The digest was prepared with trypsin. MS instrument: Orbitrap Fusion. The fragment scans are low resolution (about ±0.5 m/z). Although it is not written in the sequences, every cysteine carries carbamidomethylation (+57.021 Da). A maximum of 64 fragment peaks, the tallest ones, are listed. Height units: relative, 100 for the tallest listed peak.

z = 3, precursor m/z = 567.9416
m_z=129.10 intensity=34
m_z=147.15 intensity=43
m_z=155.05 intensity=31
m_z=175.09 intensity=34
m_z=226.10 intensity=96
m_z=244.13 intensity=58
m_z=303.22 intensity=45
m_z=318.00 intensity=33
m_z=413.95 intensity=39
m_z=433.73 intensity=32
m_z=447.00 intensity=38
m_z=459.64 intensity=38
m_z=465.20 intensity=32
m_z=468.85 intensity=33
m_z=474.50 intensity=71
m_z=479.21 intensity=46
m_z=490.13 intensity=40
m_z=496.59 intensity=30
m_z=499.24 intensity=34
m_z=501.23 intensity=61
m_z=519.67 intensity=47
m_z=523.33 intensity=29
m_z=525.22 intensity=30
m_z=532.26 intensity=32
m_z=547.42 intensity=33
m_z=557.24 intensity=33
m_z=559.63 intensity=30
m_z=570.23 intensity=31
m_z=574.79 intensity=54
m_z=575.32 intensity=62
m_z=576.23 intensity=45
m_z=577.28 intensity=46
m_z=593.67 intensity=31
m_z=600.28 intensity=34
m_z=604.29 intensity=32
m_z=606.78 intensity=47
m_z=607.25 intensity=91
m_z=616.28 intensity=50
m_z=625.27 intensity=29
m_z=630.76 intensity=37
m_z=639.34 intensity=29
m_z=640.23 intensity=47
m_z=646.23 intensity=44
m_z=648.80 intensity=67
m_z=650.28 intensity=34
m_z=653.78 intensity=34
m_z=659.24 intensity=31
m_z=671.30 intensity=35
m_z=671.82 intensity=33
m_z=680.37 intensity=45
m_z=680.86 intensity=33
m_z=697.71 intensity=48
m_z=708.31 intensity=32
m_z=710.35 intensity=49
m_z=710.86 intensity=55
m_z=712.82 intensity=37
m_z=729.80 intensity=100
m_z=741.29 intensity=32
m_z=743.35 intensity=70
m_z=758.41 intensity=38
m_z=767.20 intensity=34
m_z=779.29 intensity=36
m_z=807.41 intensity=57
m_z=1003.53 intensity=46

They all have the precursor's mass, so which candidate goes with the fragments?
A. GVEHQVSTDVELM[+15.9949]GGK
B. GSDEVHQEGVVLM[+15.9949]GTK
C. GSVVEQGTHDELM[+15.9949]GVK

Option C: GSVVEQGTHDELM[+15.9949]GVK. Per candidate, the matched b and y ions number 4 for A, 4 for B and 13 for C.

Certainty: firm, 99%
Annotated peaks: y1 at 147.15 | b3 at 244.13 | y3 at 303.22 | y9^2 at 523.33 | b11^2 at 570.23 | b6 at 600.28 | y11^2 at 616.28 | b7-18 at 639.34 | y12^2 at 680.37 | y13^2 at 729.80 | b8 at 758.41 | y14^2 at 779.29 | y7 at 807.41